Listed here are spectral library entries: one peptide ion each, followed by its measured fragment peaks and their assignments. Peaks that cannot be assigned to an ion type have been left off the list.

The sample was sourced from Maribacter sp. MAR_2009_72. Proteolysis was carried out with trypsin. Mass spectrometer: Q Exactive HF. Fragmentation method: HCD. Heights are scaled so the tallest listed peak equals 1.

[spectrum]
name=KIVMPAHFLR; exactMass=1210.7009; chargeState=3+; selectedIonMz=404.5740
        mz        int Annotation
    84.081      1.000 immonium K-NH3
    86.097      0.826 immonium L/I
   104.053      0.105 immonium M
   110.071      0.358 immonium H
   112.087      0.055 immonium R-NH3
   120.081      0.420 immonium F
   158.092      0.092     y1-NH3
   175.119      0.513         y1
   286.668      0.159       y4++
   288.201      0.057         y2
   370.713      0.317       y6++
   435.270      0.179         y3
   436.234      0.088       y7++
   455.264      0.042     b4-NH3
   572.329      0.166         y4
   643.368      0.075         y5
   740.419      0.437         y6
   871.466      0.084         y7
Reliability: 99%

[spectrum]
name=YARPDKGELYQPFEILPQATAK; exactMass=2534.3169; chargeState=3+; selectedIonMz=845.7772
        mz        int Annotation
   217.134      0.131 internal PF-CO
   226.118      0.099 internal QP
   245.129      0.085 internal PF
   315.167      0.076 internal KGE
   374.172      0.179 internal PFE
   391.209      0.121         b3
   487.256      0.134 internal PFEI
   600.338      0.101 internal PFEIL
   603.294      0.151         b5
   607.843      0.118      y11++
   608.342      0.124  y11++ 13C
   615.345      0.750         y6
   652.319      0.155  b11-H2O++
   661.329      0.192      b11++
   662.868      0.082  y12-H2O++
   728.429      0.335         y7
   841.514      0.240         y8
   904.454      0.110      b15++
   917.443      0.147         b8
   960.986      0.071      b16++
   970.553      0.263         y9
  1030.529      0.125         b9
  1117.628      0.197        y10
  1214.677      1.000        y11
  1293.652      0.083        a11
  1321.659      0.459        b11
Reliability: 99%